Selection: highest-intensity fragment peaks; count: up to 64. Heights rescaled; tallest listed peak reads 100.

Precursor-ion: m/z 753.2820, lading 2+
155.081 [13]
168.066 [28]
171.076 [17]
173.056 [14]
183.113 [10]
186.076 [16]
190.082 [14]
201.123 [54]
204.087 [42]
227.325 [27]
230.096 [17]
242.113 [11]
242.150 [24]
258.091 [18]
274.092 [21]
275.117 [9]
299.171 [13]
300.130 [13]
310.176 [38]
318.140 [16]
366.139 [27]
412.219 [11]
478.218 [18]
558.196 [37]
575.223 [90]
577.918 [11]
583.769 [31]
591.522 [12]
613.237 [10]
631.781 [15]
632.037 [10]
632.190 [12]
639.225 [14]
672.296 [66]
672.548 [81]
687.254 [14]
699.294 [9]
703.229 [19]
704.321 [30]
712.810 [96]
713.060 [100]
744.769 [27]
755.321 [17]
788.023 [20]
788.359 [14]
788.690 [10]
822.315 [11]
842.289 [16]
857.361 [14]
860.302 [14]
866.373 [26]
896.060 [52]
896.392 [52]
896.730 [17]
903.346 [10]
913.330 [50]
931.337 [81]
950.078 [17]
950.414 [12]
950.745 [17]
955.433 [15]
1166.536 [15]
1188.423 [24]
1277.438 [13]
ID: EVSSC[+57.0215]HC[+57.0215]APC[+57.0215]QGN
How sure: 0.99
Modified residues: carbamidomethylation on C5, carbamidomethylation on C7 and carbamidomethylation on C10; Monoisotopic mass: 1504.5493 Da; Intensity explained: 30%; Cleavages seen: 6 of 12; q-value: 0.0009; Specificity: one end was not made by the enzyme; Residues whose order the peaks leave open: E1-V2, S3-C7, P9-C10
Annotated peaks: 173.056: y2-NH3; 190.082: y2; 201.123: a2; 300.130: y3-H2O; 318.140: y3; 558.196: y5-NH3; 575.223: y5; 639.225: y11²⁺; 687.254: b12²⁺; 744.769: parent-NH3²⁺; 842.289: b7-H2O; 860.302: b7; 903.346: a8; 913.330: b8-H2O; 931.337: b8; 1188.423: b10; 1277.438: y11

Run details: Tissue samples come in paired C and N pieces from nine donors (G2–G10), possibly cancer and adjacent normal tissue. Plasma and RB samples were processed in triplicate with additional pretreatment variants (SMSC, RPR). Sample conditions: material: plasma. The sample was digested using trypsin. MS/MS fragmentation: HCD.